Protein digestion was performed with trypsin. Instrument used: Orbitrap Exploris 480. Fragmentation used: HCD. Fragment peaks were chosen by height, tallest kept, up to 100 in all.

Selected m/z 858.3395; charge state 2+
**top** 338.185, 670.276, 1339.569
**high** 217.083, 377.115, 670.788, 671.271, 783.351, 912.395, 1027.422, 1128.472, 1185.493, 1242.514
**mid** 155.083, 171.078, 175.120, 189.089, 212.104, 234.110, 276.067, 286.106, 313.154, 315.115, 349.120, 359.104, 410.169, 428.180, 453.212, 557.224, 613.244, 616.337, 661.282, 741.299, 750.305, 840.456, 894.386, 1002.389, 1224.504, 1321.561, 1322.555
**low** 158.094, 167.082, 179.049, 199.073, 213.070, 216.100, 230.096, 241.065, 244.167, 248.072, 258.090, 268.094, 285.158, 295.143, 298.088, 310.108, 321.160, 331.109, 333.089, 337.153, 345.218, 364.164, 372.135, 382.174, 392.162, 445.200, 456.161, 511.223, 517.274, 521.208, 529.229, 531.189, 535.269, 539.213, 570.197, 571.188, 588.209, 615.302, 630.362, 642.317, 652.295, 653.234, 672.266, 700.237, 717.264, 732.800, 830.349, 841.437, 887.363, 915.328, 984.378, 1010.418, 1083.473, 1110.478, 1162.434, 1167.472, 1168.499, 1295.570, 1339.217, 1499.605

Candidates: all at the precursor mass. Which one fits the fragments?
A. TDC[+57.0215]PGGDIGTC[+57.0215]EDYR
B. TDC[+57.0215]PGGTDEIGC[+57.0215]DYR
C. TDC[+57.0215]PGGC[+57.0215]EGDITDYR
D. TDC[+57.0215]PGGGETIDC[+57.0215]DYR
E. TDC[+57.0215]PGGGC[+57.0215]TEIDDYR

Result: B, TDC[+57.0215]PGGTDEIGC[+57.0215]DYR.

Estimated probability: 99%
Assigned peaks:
1339.569,y12
338.185,y2
1242.514,y11
912.395,y7
783.351,y6
377.115,b3
1027.422,y8
1185.493,y10
217.083,b2
1128.472,y9
428.180,int PGGTD
175.120,y1
750.305,y13^2
349.120,a3
276.067,int DC[+57.0215]
1322.555,y12-18+i
155.083,int PG
557.224,int PGGTDE
661.282,y12-18^2
453.212,y3
1321.561,y12-18
315.115,int C[+57.0215]PG
189.089,a2
212.104,int PGG
613.244,y4
313.154,int PGGT
741.299,y13-18^2
359.104,b3-18
1224.504,y11-18
894.386,y7-18
230.096,int C[+57.0215]P-28
258.090,int C[+57.0215]P
653.234,y5-17
372.135,int C[+57.0215]PGG
216.100,int GGT
588.209,b6
1499.605,y13
1167.472,y10-18
570.197,b6-18
333.089,int GC[+57.0215]D
321.160,y2-17
456.161,b4-18
158.094,y1-17
248.072,int DC[+57.0215]-28
531.189,b5
915.328,b9-18
199.073,b2-18